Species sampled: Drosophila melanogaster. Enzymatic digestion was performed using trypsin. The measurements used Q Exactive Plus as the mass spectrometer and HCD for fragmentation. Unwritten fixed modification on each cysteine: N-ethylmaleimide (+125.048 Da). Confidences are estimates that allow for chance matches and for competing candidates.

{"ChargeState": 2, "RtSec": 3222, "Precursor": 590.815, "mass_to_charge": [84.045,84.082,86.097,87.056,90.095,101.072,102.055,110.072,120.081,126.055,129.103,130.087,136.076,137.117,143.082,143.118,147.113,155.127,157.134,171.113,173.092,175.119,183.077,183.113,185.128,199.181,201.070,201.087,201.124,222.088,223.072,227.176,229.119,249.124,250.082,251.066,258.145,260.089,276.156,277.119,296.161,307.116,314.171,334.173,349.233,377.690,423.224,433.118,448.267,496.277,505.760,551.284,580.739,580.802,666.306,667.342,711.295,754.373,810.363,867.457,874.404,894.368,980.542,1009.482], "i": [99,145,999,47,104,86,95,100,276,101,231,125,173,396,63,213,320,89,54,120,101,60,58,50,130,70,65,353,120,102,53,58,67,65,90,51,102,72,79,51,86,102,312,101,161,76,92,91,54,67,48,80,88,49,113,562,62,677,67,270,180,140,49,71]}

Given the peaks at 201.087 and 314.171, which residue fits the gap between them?
Observed difference: 113.084. Matching residue: leucine or isoleucine (L/I). Residue mass: 113.084.

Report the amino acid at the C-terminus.
That is arginine (R).

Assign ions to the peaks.
86.097 → imm. L/I
754.373 → y7
667.342 → y6
201.087 → b2
314.171 → b3
867.457 → b9
185.128 → y1
201.124 → internal-LS
173.092 → a2
334.173 → y6^2+
84.045 → imm. E-H2O
102.055 → a1
296.161 → b3-H2O
377.690 → y7^2+
199.181 → internal-LL-CO
496.277 → b5-H2O
227.176 → internal-LL
183.077 → b2-H2O
183.113 → internal-LS-H2O
980.542 → y9
87.056 → imm. N

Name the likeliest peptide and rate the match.
EALLSPANAER(+10) (very strong)

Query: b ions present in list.
b2, b3 and b9.

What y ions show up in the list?
y1, y6, y7 and y9.